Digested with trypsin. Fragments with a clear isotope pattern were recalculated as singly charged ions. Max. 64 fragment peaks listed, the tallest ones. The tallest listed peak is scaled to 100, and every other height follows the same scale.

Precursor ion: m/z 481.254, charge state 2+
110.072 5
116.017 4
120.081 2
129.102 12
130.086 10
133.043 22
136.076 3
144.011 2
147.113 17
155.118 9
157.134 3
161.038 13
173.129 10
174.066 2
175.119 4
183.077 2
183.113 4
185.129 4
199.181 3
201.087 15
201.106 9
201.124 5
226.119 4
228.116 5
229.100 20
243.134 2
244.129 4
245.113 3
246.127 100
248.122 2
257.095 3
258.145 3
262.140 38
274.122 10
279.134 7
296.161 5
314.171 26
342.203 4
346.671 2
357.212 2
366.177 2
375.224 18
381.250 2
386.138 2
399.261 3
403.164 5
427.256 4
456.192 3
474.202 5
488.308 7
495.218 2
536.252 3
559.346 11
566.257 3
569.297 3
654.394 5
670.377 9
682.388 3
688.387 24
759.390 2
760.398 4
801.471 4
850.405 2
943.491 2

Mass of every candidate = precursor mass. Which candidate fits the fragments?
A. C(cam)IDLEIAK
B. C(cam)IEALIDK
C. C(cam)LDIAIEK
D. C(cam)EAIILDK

B = C(cam)IEALIDK. Match counts for b and y ions: 4 for A, 10 for B, 4 for C and 6 for D.

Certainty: very strong
Ion assignments: y1-H2O at 129.10; y1-NH3 at 130.09; a1 at 133.04; y1 at 147.11; internal-AL-CO at 157.13; internal-EA-H2O at 183.08; internal-AL at 185.13; internal-EA at 201.09; internal-IE at 243.13; y2-H2O at 244.13; y2-NH3 at 245.11; a2 at 246.13; y2 at 262.14; b2 at 274.12; internal-IEA-H2O at 296.16; internal-IEA at 314.17; internal-LID at 342.20; y3-H2O at 357.21; y3 at 375.22; b3 at 403.16; internal-IEAL at 427.26; b4-H2O at 456.19; b4 at 474.20; y4 at 488.31; y5 at 559.35; y6-H2O at 670.38; y6 at 688.39; y7 at 801.47